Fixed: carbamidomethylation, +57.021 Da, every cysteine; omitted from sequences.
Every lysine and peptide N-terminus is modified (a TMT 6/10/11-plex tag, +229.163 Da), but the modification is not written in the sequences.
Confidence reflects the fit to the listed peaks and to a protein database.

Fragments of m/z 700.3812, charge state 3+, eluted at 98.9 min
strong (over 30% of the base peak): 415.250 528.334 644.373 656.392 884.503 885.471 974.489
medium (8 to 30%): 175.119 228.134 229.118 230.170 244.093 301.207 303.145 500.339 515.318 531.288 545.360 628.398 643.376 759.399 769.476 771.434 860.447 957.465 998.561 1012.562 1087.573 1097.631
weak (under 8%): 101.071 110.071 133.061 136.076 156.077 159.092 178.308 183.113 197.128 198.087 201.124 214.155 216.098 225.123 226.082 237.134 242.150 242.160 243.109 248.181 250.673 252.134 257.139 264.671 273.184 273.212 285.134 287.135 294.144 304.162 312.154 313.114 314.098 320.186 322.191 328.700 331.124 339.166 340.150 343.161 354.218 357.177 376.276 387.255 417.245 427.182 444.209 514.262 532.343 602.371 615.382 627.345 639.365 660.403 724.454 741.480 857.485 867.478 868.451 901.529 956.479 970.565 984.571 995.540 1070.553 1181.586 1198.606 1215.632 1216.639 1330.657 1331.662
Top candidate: ANLQIDQINTDLNLER - 99%
Formula: C86[13C]4H152N25[15N]O31
Calculated mass: 2098.1221 Da
Precursor error: -0.2 ppm
Matched intensity: 70%
Source protein: Myosin-9 (Myh9, Q8VDD5)
Residues: 1755-1770
Protein's organism: Mus musculus
Neutral mass: 2098.122 Da
Order taken from the database: none
Matched peaks: Imm-Q = 101.071, y(1) = 175.119, internal NT-H2O = 198.087, internal ID-CO = 201.124, internal LQ-CO = 214.155, internal NT = 216.098, internal NL = 228.134, internal ID = 229.118, tag ion = 230.170, internal LQ = 242.150, internal DQ = 244.093, y(4)-H2O^2 = 257.139, a(1) = 273.212, y(2)-NH3 = 287.135, b(1) = 301.207, y(2) = 304.162, internal NTD-H2O = 313.114, internal NTD = 331.124, internal DLN = 343.161, internal QID = 357.177, a(2) = 387.255, b(2) = 415.250, y(3) = 417.245, internal INTD = 444.209, a(3) = 500.339, y(4)-NH3 = 514.262, b(3) = 528.334, y(4) = 531.288, y(5)-NH3 = 627.345, a(4) = 628.398, b(4)-NH3 = 639.365, y(5) = 644.373, b(4) = 656.392, a(5) = 741.480, y(6) = 759.399, b(5) = 769.476, y(7) = 860.447, b(6)-NH3 = 867.478, b(6) = 884.503, y(8)-H2O = 956.479, y(8)-NH3 = 957.465, y(8) = 974.489, a(7) = 984.571, b(7)-NH3 = 995.540, b(7) = 1012.562, y(9)-NH3 = 1070.553, y(9) = 1087.573, y(10)-NH3 = 1198.606, y(10) = 1215.632, y(10) M+1 = 1216.639, y(11) = 1330.657, y(11) M+1 = 1331.662

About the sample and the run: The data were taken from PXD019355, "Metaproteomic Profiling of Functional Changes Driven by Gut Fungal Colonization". Taxon: Mus musculus. Jejunal tissue lysed by bead-beating, trypsin digested, TMT 6-plex labelled, C18 nanoLC 120 min gradient, Orbitrap Fusion Lumos with MS2 and MS3 (SPS) acquisition. Sample conditions: material: jejunal tissue. The proteins underwent trypsin digestion. Spectra were recorded on Orbitrap Fusion Lumos using HCD fragmentation.